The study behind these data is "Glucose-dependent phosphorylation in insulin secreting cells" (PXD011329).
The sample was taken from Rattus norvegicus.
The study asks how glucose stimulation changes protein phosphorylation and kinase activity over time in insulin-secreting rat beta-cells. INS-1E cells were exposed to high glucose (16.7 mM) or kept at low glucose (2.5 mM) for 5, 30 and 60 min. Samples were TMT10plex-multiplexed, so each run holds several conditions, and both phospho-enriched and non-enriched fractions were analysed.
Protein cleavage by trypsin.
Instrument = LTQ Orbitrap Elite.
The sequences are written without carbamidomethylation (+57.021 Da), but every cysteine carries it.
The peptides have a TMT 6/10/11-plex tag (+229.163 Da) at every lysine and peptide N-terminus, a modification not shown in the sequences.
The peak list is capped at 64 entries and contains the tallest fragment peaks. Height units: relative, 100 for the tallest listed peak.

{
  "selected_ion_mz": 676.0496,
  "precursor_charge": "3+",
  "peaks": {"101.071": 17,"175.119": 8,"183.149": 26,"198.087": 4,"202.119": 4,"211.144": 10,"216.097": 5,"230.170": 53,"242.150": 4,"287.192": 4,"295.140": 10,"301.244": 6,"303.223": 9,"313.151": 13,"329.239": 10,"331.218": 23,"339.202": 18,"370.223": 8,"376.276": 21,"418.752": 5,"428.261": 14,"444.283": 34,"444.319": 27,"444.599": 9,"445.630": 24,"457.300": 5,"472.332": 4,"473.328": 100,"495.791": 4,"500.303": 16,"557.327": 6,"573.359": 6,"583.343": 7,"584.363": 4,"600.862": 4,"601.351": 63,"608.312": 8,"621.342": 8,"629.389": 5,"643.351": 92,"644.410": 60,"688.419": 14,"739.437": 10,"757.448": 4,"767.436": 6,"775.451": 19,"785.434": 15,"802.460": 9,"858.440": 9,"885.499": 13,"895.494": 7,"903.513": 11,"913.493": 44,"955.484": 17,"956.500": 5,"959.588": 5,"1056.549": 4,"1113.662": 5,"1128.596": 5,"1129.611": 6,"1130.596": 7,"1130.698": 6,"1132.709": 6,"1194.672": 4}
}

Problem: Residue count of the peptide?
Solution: Residues: 15.

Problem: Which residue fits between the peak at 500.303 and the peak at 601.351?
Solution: Here the gap is 101.048, a match for threonine (T) with its residue mass of 101.048.

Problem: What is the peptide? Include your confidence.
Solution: AQATPSQPLQSSQPK [almost certain, 99%]

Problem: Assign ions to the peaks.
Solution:
473.328 → y(2)
601.351 → b(4)
230.170 → whole tag
913.493 → b(7)
376.276 → y(1)
775.451 → y(5)
339.202 → QPL internal
101.071 → immonium Q
500.303 → b(3)
785.434 → b(6)
688.419 → y(4)
313.151 → PSQ internal
885.499 → y(6)-H2O
903.513 → y(6)
295.140 → PSQ-H2O internal
583.343 → b(4)-H2O
573.359 → a(4)
557.327 → y(8) 2+
584.363 → y(3)-NH3

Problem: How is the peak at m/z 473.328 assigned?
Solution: The peak at m/z 473.328 comes from y(2), that is, the last 2 residues (PK), charge 1+.

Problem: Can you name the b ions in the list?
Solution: b3, b4, b6 and b7.

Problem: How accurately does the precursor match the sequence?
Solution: That is an error of +0.5 ppm, since the calculated m/z is 676.0493.